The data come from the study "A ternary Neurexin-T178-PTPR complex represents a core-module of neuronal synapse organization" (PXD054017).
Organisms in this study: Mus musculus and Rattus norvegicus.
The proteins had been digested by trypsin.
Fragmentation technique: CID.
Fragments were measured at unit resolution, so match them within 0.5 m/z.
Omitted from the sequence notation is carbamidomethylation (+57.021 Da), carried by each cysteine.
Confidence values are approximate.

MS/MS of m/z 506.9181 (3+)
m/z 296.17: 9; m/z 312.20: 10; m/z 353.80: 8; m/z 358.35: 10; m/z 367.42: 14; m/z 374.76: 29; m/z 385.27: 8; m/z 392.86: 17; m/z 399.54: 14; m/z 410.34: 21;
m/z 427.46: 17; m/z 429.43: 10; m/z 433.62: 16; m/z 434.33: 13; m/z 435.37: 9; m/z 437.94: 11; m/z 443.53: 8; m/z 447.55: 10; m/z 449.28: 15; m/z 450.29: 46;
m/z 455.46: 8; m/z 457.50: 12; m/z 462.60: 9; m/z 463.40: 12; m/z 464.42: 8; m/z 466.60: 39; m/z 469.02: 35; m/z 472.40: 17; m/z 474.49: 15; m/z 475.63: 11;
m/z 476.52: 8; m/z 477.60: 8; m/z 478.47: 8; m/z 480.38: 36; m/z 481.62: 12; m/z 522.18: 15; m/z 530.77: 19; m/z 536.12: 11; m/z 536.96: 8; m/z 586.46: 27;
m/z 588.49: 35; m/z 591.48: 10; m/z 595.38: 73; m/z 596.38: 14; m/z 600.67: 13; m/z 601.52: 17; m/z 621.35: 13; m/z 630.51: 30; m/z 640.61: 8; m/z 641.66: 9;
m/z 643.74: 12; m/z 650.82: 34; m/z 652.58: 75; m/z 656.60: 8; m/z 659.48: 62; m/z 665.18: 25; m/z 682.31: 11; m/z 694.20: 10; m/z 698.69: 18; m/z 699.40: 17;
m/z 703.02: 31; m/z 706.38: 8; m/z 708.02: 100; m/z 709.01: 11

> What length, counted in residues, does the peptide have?
13 amino acid residues.

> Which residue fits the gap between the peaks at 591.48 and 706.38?
The gap comes to 114.90. The residue that fits is aspartate (D), residue mass 115.03.

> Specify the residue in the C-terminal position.
Arginine (R)

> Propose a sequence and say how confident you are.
{"NSQEQLLDAAHHR": "99%"}

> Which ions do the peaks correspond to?
m/z 312.20: y2
m/z 449.28: y3
m/z 591.48: y5
m/z 706.38: y6
m/z 353.80: y6(2+)
m/z 410.34: y7(2+)
m/z 466.60: y8(2+)
m/z 530.77: y9(2+)
m/z 595.38: y10(2+)
m/z 659.48: y11(2+)
m/z 703.02: y12(2+)
m/z 469.02: y12(3+)